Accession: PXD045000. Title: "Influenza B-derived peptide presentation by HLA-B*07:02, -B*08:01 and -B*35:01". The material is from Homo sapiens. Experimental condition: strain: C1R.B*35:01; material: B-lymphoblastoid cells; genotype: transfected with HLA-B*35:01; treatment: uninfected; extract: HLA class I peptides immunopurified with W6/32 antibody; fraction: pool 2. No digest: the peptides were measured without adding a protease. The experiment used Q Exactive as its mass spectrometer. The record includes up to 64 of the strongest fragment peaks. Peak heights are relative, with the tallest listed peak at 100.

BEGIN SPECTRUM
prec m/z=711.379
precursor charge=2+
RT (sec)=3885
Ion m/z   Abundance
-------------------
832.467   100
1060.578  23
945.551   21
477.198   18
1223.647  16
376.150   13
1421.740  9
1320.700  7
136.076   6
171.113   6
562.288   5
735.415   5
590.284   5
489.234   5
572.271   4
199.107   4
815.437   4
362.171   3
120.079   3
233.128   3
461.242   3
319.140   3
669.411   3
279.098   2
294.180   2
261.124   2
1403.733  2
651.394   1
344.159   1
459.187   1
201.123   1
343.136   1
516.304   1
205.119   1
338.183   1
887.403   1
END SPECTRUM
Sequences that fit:
* TPYDLPGNLLRY (prob. 99%)
Chemical formula: C66H100N16O19 | Monoisotopic mass: 1420.7351 Da | Explained intensity: 93% | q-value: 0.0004 | Protein's organism: Homo sapiens | Neutral mass: 1420.743 Da
Annotated peaks:
- 136.076: imm Y
- 171.113: a2
- 199.107: b2
- 233.128: internal-PY-28
- 261.124: internal-PY
- 279.098: internal-YD
- 338.183: y2
- 344.159: b3-18
- 362.171: b3
- 376.150: internal-PYD
- 459.187: b4-18
- 477.198: b4
- 489.234: internal-PYDL
- 562.288: a5
- 572.271: b5-18
- 590.284: b5
- 651.394: internal-PGNLLR
- 735.415: y6
- 815.437: y7-17
- 832.467: y7
- 945.551: y8
- 1060.578: y9
- 1223.647: y10
- 1320.700: y11
- 1421.740: prec